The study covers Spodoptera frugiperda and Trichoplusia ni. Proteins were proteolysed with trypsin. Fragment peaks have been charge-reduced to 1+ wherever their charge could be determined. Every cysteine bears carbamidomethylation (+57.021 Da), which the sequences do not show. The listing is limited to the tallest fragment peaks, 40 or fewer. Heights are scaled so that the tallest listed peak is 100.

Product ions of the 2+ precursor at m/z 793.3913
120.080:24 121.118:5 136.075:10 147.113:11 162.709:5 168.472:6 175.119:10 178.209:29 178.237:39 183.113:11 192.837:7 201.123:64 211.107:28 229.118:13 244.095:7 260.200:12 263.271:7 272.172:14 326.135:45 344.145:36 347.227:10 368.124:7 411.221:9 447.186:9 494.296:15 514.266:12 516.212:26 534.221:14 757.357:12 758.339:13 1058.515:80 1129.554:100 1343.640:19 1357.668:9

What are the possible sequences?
{"EVDIASTINEFGYK": "99%"}

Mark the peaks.
ion	m/z
y1 +K	147.11
y4 +FGY	514.27
y6 +NE	757.36
y9 +STI	1058.52
y10 +A	1129.55
y12 +DI	1357.67
b2 +EV	229.12
b3 +D	344.15
b2-H2O	211.11
b3-H2O	326.14
a2	201.12
int. NE	244.10
imm(F)	120.08
imm(Y)	136.08